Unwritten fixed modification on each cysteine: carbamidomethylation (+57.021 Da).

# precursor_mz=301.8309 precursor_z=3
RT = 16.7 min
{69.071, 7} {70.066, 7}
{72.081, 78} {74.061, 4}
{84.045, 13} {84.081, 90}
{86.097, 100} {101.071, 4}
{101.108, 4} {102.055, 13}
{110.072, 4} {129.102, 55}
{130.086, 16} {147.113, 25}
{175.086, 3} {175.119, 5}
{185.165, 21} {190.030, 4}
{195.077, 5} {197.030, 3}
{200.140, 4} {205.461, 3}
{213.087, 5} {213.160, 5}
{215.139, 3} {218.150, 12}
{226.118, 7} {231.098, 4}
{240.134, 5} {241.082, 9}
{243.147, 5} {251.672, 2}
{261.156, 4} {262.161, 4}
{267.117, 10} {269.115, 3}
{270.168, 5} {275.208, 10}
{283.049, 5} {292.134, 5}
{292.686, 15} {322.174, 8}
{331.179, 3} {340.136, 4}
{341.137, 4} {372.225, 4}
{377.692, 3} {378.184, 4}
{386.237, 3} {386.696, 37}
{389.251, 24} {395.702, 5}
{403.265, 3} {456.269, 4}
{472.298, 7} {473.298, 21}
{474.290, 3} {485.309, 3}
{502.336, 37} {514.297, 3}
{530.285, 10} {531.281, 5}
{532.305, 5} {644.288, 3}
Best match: IEEEQKK (90%); or KKEQENK (5%)
Another sequence also explains some of the peaks.
Modifications: none
Chemical formula: C38H66N10O15
Precursor error: -0.0 ppm
Cleavages seen: 6 of 6
Neutral mass: 902.471 Da
Order not fixed by the main ion series: none
Annotated peaks (first sequence): 74.06 = y1^2 | 84.05 = E-H2O immonium | 84.08 = K-NH3 immonium | 86.10 = L/I immonium | 101.07 = Q immonium | 101.11 = K immonium | 102.06 = E immonium | 129.10 = y1-H2O | 130.09 = y1-NH3 | 147.11 = y1 | 215.14 = a2 | 275.21 = y2 | 322.17 = y5-H2O^2 | 331.18 = y5^2 | 386.24 = y3-NH3 | 386.70 = y6-H2O^2 | 395.70 = y6^2 | 403.27 = y3 | 514.30 = y4-H2O | 532.31 = y4

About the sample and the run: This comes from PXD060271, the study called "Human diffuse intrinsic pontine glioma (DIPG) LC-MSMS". Organism of origin: Homo sapiens. The sample: material: cells; extract: anti-Flag immunoprecipitation. Enzyme: trypsin. Spectra were recorded on Q Exactive HF using HCD fragmentation.